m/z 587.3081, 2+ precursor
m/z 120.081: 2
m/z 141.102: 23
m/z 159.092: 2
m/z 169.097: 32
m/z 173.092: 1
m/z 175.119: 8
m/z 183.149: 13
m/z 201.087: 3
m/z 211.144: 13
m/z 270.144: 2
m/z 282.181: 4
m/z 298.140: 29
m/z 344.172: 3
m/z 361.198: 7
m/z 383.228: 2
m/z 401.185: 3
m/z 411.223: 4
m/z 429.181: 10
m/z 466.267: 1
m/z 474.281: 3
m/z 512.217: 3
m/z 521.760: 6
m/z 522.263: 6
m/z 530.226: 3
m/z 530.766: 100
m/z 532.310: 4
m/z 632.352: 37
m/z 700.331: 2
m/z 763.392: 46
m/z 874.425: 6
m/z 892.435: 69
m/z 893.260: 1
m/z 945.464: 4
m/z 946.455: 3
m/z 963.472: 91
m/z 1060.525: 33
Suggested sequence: IPAEMTGLWR
Assignment confidence: very strong
Mods: none
Chemical formula: C53H84N14O14S
Calculated mass: 1172.6012 Da
Precursor mass error: +0.4 ppm
Explained intensity: 97%
Bond coverage: 8 of 9
Species: Homo sapiens
Neutral mass: 1172.602 Da
Residues the ladder does not order: T6-G7
Fragment assignments:
y9++	530.766
y8	963.472
y7	892.435
y6	763.392
y5	632.352
y9	1060.525
PA internal	169.097
PAE internal	298.140
PA-CO internal	141.102
a2	183.149
b2	211.144
PAEM internal	429.181
y1	175.119
y2	361.198
y9-H2O++ 13C	522.263
y9-H2O++	521.760
y7-H2O	874.425
b4	411.223
b3	282.181
y8-H2O	945.464
AE internal	201.087
y2-NH3	344.172
y3	474.281
PAEMT internal	530.226
W immonium	159.092
a4	383.228
b7	700.331
AE-CO internal	173.092

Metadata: Species of origin: Homo sapiens. Frag. method: HCD.